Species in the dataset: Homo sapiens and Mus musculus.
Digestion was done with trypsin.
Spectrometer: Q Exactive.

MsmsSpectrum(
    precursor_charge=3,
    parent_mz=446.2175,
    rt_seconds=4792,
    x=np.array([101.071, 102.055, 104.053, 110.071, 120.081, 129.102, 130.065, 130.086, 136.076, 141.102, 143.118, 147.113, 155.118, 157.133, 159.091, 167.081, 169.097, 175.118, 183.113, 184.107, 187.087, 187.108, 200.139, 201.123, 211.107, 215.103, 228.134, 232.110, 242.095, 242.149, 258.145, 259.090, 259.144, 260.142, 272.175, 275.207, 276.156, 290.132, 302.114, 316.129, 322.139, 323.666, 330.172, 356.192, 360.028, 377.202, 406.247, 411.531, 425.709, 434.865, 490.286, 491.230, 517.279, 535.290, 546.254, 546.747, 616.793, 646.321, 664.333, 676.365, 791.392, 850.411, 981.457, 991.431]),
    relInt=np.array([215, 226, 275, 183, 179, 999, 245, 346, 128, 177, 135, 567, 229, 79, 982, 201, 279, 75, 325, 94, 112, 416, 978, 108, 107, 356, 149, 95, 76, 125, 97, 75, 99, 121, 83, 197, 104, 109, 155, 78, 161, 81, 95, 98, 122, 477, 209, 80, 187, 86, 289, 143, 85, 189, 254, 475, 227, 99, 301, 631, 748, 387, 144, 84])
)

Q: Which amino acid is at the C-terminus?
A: K, that is, lysine.

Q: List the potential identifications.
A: NLQMWEEMKK
Assignment confidence: 99%

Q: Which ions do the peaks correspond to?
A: y1 = 147.113, y2 = 275.207, y3 = 406.247, y4 = 535.290, y5 = 664.333, y6 = 850.411, y6²⁺ = 425.709, y7 = 981.457, y7²⁺ = 491.230, b2 = 228.134, b3 = 356.192, y1-H2O = 129.102, y1-NH3 = 130.086, y4-H2O = 517.279, y4-H2O²⁺ = 259.144, y5-H2O = 646.321, y5-H2O²⁺ = 323.666, y8-H2O²⁺ = 546.254, y8-NH3²⁺ = 546.747, b2-NH3 = 211.107, a2 = 200.139, int(LQ) = 242.149, int(EE) = 259.090, int(MK) = 260.142, int(WE) = 316.129, imm. Q = 101.071, imm. E = 102.055, imm. M = 104.053, imm. W = 159.091
Further peaks fit a co-eluting peptide: VDWLTEK (2+), giving b2 = 215.103, y2 = 276.156, y3 = 377.202, y4 = 490.286, y5 = 676.365, y6 = 791.392